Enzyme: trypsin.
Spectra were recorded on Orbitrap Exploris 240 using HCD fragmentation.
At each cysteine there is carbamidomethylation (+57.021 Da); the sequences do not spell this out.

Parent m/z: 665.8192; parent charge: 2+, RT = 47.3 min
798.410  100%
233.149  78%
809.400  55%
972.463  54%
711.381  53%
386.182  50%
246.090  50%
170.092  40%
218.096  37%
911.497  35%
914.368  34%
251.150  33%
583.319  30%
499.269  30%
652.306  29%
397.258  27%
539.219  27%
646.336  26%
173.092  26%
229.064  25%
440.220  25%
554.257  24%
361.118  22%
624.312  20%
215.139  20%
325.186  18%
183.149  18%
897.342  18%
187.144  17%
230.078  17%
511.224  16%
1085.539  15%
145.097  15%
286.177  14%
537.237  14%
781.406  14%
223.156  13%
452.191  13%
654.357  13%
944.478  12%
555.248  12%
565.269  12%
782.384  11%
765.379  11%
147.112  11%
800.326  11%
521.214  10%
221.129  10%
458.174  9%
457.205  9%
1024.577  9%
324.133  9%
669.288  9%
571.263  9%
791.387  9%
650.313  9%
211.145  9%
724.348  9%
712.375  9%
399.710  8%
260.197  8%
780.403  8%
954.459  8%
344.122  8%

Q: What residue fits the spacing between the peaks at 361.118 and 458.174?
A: With a residue mass of 97.053, proline (P) matches the gap of 97.056.

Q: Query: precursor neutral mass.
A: 1329.624 Da, calculated as (m/z − 1.00728) × 2.

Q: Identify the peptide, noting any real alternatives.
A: {"NMDPLNDNIATL": "99%"}

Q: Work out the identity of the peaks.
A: y2-H2O = 215.139, a2 = 218.096, b2-NH3 = 229.064, y2 = 233.149, b2 = 246.090, y3-H2O = 286.177, PLN internal = 325.186, NDN internal = 344.122, b3 = 361.118, LNDN internal = 457.205, b4 = 458.174, PLNDN internal = 554.257, b5 = 571.263, y6 = 646.336, b7 = 800.326, b8-NH3 = 897.342, b8 = 914.368, y10 = 1085.539